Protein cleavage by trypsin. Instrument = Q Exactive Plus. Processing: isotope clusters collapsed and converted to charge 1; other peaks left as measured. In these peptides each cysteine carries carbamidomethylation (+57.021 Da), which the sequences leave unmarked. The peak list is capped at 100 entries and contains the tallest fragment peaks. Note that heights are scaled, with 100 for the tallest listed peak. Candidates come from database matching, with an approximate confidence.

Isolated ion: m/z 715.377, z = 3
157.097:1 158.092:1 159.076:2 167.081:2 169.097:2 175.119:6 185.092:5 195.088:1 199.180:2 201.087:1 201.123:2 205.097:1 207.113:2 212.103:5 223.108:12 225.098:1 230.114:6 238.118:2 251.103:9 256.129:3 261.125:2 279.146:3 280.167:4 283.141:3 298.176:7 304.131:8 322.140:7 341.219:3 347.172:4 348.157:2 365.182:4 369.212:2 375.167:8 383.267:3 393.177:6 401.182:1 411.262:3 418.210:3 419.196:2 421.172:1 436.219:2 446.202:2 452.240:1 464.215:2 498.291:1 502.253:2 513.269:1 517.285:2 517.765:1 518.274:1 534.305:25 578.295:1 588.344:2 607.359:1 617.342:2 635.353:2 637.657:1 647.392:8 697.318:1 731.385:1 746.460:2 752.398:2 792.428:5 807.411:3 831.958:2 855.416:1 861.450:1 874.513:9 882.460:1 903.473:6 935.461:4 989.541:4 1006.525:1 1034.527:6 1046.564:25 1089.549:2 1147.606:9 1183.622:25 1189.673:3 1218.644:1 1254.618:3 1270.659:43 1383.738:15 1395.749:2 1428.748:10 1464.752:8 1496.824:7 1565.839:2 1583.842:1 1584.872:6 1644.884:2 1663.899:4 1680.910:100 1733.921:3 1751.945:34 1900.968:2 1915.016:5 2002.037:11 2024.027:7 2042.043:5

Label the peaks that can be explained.
175.12 y1; 534.31 y4; 647.39 y5; 746.46 y6; 874.51 y7; 989.54 y8; 1046.56 y9; 1183.62 y10; 1270.66 y11; 1383.74 y12; 1496.82 y13; 792.43 y14^2; 1680.91 y15; 1751.95 y16; 1915.02 y17; 2002.04 y18; 230.11 b3; 393.18 b4; 464.22 b5; 578.30 b12^2; 158.09 y1-NH3; 1565.84 y14-H2O; 831.96 y15-H2O^2; 1733.92 y16-H2O; 212.10 b3-H2O; 375.17 b4-H2O; 446.20 b5-H2O; 365.18 a4; 436.22 a5; 157.10 internal-PS-CO; 159.08 internal-AS; 167.08 internal-PS-H2O; 169.10 internal-AP; 185.09 internal-PS; 195.09 internal-HG; 201.12 internal-SL; 223.11 internal-SY-CO; 225.10 internal-SH; 238.12 internal-APS-H2O; 251.10 internal-SY; 256.13 internal-APS; 261.13 internal-PY; 280.17 internal-PSL-H2O; 298.18 internal-PSL; 304.13 internal-ASY-H2O; 322.14 internal-ASY; 341.22 internal-QVL; 369.21 internal-APSL; 411.26 internal-PSLI; 419.20 internal-SYAP; 498.29 internal-PSLIS; 635.35 internal-PSLISH

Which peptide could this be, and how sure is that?
AASYAPSLISHGDQVLPYVR
How sure: 0.99

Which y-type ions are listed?
y1, y4, y5, y6, y7, y8, y9, y10, y11, y12, y13, y14, y15, y16, y17 and y18.